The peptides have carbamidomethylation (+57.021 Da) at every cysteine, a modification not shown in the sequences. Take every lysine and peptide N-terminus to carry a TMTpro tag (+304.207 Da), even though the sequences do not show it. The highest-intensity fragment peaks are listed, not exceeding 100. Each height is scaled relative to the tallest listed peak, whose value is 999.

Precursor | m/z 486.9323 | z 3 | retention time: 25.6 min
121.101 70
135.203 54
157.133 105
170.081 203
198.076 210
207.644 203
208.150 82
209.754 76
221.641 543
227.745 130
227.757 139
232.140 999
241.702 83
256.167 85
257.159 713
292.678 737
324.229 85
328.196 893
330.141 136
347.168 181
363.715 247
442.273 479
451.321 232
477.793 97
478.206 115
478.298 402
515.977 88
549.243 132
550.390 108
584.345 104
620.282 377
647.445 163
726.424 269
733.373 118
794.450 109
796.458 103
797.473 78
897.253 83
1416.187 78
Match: HAAAALAAMN(+0.98)GR - almost certain, 99%
PTMs: deamidation on N10 | Theoretical neutral mass: 1457.7734 Da | Error: +1.2 ppm | Explained intensity: 67% | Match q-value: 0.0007 | From protein: Cytotoxic granule associated RNA binding protein TIA1 (TIA1, P31483) | Taxon: Homo sapiens | Measured neutral mass: 1457.775 Da
Assigned peaks:
232.140	y2
347.168	y3
478.206	y4
549.243	y5
620.282	y6
733.373	y7
442.273	b1
221.641	b1++
257.159	b2++
584.345	b3
292.678	b3++
328.196	b4++
726.424	b5
363.715	b5++
330.141	y3-NH3
256.167	int(AAL)

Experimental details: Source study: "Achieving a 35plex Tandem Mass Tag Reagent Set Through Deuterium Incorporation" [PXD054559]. Organism of origin: Homo sapiens. Recorded for this sample: material: cells. The peptides come from proteins digested with trypsin. Fragmentation by HCD.